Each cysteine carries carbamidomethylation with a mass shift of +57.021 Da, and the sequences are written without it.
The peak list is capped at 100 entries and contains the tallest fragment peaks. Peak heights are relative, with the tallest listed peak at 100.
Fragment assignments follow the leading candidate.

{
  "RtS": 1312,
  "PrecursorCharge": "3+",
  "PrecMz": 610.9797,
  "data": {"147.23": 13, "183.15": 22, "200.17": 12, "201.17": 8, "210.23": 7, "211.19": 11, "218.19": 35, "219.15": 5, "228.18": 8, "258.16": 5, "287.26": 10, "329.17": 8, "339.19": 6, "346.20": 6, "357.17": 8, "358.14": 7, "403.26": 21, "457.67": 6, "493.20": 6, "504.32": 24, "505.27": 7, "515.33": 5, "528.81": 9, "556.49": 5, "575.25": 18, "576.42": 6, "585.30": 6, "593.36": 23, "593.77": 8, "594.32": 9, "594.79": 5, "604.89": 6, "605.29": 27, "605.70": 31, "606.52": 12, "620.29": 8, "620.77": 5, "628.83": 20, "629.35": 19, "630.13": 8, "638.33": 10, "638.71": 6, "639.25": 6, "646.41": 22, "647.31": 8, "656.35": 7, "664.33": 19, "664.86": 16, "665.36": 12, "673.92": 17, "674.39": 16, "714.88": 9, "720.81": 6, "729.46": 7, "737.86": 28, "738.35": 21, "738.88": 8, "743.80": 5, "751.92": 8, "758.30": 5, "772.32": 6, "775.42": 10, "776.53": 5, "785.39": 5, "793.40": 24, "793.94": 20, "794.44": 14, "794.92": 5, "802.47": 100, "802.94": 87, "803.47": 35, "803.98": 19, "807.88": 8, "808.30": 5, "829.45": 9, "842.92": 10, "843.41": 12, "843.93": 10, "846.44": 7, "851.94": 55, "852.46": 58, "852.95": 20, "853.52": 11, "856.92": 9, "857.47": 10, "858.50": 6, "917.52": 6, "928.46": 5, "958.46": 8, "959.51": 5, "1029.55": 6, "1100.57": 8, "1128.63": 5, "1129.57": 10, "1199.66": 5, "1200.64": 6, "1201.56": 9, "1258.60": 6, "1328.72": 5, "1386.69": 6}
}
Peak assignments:
y1: 147.23
y2: 218.19
y3: 346.20
y4: 403.26
y5: 504.32
y6: 575.25
y7: 646.41
y8: 775.42
y9: 846.44
y10: 917.52
y13²⁺: 638.33
y14²⁺: 673.92
y15²⁺: 737.86
y16²⁺: 802.47
y17²⁺: 851.94
b2: 228.18
b3: 357.17
b5: 556.49
b9²⁺: 493.20
b10²⁺: 528.81
b11²⁺: 593.36
b12²⁺: 628.83
b13²⁺: 664.33
b14²⁺: 714.88
b16²⁺: 807.88
y9-NH3: 829.45
y13-NH3: 1258.60
y14-H2O: 1328.72
y16-H2O²⁺: 793.40
b2-H2O: 210.23
b2-NH3: 211.19
b3-H2O: 339.19
a2 or y2-H2O: 200.17
b17²⁺ or y17-H2O²⁺: 842.92
prec-H2O³⁺: 605.29
y5 isotope: 505.27
y6 isotope: 576.42
y7 isotope: 647.31
y8 isotope: 776.53
Top hit: KVEQASRDAAEAATGQAK (firm)
PTMs: none | Elemental formula: C74H127N25O29 | Calculated monoisotopic mass: 1829.9232 Da | Precursor error: -3.2 ppm | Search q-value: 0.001 | Protein's organism: Chlamydomonas reinhardtii | Precursor neutral mass: 1829.917 Da

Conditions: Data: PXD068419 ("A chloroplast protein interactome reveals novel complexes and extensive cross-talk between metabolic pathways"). Sample source (organism): Chlamydomonas reinhardtii. The sample: material: cells; genotype: expressing Venus-3xFLAG-tagged chloroplast protein; treatment: anti-FLAG affinity purification; medium: TP medium, air bubbling, 150 umol photons m-2 s-1 light; extract: FLAG pull-down eluate, in-gel tryptic digest. Proteins were proteolysed with trypsin. The spectra were recorded on Orbitrap Fusion Lumos. Low-resolution MS/MS; allow 0.5 m/z on fragment masses.